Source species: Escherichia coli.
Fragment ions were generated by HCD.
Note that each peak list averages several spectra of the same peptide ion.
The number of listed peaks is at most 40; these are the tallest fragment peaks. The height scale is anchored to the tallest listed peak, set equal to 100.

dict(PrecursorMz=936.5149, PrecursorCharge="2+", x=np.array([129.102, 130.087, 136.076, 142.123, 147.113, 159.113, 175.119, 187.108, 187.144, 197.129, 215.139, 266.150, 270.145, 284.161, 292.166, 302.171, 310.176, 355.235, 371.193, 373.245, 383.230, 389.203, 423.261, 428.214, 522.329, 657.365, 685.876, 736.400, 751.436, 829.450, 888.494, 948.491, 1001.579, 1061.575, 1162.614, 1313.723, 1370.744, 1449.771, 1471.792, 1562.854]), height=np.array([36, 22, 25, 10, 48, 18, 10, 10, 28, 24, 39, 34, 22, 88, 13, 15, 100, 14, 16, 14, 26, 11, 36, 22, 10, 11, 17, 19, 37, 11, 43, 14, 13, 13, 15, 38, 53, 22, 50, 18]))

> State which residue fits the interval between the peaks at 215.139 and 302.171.
For a gap of 87.032, the match is serine (S), with residue mass 87.032.

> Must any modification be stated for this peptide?
Modifications to report: none.

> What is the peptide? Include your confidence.
ITSVTGPNTLHGTAVIYK (prob. 0.99)

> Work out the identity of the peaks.
147.113 [y1], 310.176 [y2], 423.261 [y3], 522.329 [y4], 751.436 [y7], 888.494 [y8], 1001.579 [y9], 1313.723 [y12], 657.365 [y12^2], 1370.744 [y13], 685.876 [y13^2], 1471.792 [y14], 736.400 [y14^2], 829.450 [y16^2], 215.139 [b2], 302.171 [b3], 1449.771 [b15], 1562.854 [b16], 129.102 [y1-H2O], 130.087 [y1-NH3], 292.166 [y2-H2O], 197.129 [b2-H2O], 284.161 [b3-H2O], 383.230 [b4-H2O], 187.144 [a2], 159.113 [SV-CO internal], 187.108 [SV internal], 389.203 [TSVT internal], 136.076 [Imm-Y]

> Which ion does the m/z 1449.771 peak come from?
That's b15 at m/z 1449.771, in other words the first 15 residues (ITSVTGPNTLHGTAV), charge 1+.

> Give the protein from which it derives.
Multiple stress resistance protein BhsA (bhsA, P0AB40), residues 68 to 85.

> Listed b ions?
b2, b3, b15 and b16.

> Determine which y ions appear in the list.
y1, y2, y3, y4, y7, y8, y9, y12, y13, y14 and y16.